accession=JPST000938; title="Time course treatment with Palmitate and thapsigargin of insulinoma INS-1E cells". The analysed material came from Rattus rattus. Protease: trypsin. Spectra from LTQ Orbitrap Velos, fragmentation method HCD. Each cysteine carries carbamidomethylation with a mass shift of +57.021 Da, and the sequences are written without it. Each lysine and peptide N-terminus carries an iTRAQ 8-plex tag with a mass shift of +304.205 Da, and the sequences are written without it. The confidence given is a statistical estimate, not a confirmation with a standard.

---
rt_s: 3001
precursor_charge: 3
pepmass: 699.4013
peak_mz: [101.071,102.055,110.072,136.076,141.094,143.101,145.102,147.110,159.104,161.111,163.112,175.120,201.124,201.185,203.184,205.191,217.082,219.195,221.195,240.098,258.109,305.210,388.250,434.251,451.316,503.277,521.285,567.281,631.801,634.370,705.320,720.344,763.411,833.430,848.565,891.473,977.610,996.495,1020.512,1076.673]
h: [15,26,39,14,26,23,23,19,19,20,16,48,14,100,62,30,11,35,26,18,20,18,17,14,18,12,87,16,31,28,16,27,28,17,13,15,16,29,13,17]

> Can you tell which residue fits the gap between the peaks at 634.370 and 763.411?
A residue mass of 129.043, that of glutamate (E), matches the observed gap of 129.041.

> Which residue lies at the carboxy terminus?
Arginine, symbol R.

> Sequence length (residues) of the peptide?
Its length is 12 residues.

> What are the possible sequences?
* TDLEQEVEQLKR (confidence 0.90)

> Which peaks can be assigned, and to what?
521.285 -> b2; 175.120 -> y1; 763.411 -> b4; 634.370 -> b3; 102.055 -> immonium E; 305.210 -> cleaved tag; 1076.673 -> y6; 977.610 -> y5; 101.071 -> immonium Q; 891.473 -> b5; 848.565 -> y4; 1020.512 -> b6; 503.277 -> b2-H2O

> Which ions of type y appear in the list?
y1, y4, y5 and y6.

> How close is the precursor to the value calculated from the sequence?
Compared with the calculated m/z (699.3984), the error amounts to +4.1 ppm.